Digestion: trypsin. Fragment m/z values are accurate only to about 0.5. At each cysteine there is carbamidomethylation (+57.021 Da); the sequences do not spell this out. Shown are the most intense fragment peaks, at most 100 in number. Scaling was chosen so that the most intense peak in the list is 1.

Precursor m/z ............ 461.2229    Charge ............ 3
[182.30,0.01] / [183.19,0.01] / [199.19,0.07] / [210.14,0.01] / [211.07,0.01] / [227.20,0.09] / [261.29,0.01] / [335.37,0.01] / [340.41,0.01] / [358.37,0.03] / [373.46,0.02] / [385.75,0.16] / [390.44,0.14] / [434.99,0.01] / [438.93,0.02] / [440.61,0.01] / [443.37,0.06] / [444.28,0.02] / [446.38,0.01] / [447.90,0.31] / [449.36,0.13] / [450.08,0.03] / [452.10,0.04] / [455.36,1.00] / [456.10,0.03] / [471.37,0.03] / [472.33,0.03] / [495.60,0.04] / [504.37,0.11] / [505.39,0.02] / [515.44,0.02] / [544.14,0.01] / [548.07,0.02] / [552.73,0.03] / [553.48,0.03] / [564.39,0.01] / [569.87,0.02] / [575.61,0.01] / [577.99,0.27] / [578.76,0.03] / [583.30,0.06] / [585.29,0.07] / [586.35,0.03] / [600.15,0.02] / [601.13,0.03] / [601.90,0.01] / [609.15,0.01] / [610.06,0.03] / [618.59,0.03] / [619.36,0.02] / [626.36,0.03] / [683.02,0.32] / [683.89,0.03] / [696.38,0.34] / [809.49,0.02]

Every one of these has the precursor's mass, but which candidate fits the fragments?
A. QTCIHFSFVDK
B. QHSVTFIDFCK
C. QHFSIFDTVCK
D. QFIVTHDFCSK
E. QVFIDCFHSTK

The answer is E. b and y ions matched: 3 for A, 5 for B, 1 for C, 3 for D and 8 for E.

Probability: 0.99
Marked peaks: 455.36 is precursor-H2O^3, 447.90 is y7^2, 577.99 is y9^2, 385.75 is y9^3, 390.44 is y6^2, 504.37 is y8^2, 585.29 is b5-H2O, 472.33 is y4, 586.35 is b5-H2O iso1